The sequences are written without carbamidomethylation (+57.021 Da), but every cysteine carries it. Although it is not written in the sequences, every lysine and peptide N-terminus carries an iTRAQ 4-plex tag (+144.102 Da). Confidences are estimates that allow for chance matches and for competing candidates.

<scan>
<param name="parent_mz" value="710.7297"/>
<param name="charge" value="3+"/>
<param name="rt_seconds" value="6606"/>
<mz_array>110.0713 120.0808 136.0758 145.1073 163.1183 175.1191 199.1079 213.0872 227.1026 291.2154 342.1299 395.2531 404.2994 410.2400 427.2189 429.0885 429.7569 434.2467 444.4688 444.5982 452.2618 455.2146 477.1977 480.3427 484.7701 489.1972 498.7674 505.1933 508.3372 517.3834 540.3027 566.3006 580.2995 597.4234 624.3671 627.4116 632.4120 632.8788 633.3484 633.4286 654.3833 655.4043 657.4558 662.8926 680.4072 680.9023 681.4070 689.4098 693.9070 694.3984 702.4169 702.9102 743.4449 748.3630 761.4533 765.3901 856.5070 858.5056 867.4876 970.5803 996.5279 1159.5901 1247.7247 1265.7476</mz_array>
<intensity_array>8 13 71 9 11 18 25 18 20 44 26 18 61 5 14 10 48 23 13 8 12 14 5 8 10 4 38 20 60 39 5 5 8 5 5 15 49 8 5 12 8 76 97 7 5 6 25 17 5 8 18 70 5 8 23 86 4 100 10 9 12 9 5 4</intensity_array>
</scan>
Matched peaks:
- y1 +K, 291.2154
- y2 +L, 404.2994
- y3 +I, 517.3834
- y4 +D, 632.4120
- y5 +E, 761.4533
- y6 +P, 858.5056
- y6²⁺, 429.7569
- b2 +LH, 395.2531
- b3 +L, 508.3372
- b4 +F, 655.4043
- b6 +PD, 867.4876
- b6²⁺, 434.2467
- b7 +E, 996.5279
- b7²⁺, 498.7674
- b8 +Y, 1159.5901
- b8²⁺, 580.2995
- y5-H2O, 743.4449
- a3, 480.3427
- a4, 627.4116
- int. PE-CO, 199.1079
- int. PD, 213.0872
- int. PE, 227.1026
- int. PDE, 342.1299
- int. IPED, 455.2146
- int. FPDE, 489.1972
- int. PDEY, 505.1933
- imm. H, 110.0713
- imm. F, 120.0808
- imm. Y, 136.0758
Proposed sequence: LHLFPDEYIPEDILK, probability 99%
Elemental formula: C96[13C]6H156N20[15N]2O27
Theoretical neutral mass: 2129.1652 Da
Matched intensity: 61%
Cleavages seen: 12 of 14
Source protein: Large ribosomal subunit protein uL13m (MRPL13, Q9BYD1)
Protein positions: 125-139
Order taken from the database: L1-H2, P5-D6

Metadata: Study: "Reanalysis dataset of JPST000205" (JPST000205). The origin of the sample is Homo sapiens. Experimental condition: strain: HCT116; material: cells; health: colorectal cancer; itraq mix: metastatic clone (116, 117) vs non-metastatic parent clone (114, 115). Protease: trypsin. Data acquired on LTQ Orbitrap Velos.